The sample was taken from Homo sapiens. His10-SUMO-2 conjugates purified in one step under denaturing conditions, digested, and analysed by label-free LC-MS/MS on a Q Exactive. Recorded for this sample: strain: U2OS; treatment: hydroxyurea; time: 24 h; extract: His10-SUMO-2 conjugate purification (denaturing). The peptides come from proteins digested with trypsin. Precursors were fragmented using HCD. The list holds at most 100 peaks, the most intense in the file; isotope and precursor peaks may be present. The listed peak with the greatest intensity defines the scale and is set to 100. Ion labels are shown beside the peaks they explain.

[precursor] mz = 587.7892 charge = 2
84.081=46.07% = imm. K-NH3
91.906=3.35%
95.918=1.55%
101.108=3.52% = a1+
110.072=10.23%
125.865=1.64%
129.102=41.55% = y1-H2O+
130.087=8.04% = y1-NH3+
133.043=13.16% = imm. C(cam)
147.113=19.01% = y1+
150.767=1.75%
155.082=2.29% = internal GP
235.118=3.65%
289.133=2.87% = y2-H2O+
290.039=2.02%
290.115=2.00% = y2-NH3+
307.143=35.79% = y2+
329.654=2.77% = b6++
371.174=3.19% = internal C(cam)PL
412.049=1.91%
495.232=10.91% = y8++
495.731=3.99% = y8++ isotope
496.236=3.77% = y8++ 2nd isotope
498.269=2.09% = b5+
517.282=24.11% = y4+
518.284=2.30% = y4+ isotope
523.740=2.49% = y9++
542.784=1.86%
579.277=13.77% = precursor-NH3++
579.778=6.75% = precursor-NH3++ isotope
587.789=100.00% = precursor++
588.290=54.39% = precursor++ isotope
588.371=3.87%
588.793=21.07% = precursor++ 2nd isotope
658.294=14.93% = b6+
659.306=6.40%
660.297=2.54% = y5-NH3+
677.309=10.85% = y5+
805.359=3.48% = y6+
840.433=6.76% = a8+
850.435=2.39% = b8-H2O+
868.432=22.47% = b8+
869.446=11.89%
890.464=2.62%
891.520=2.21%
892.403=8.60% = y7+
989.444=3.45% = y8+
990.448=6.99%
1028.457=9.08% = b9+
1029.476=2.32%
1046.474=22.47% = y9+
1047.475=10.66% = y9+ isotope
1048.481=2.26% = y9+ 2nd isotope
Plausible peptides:
* KGPSQC(cam)PLC(cam)K 99%
Elemental formula: C48H83N15O15S2; Mass error: +0.3 ppm; Share of listed intensity explained: 89%; Cleavages seen: 8 of 9; Protein: Breast cancer type 1 susceptibility protein (BRCA1, P38398); Organism: Homo sapiens; Precursor neutral mass: 1173.564 Da; Order not shown by the fragments: P7-L8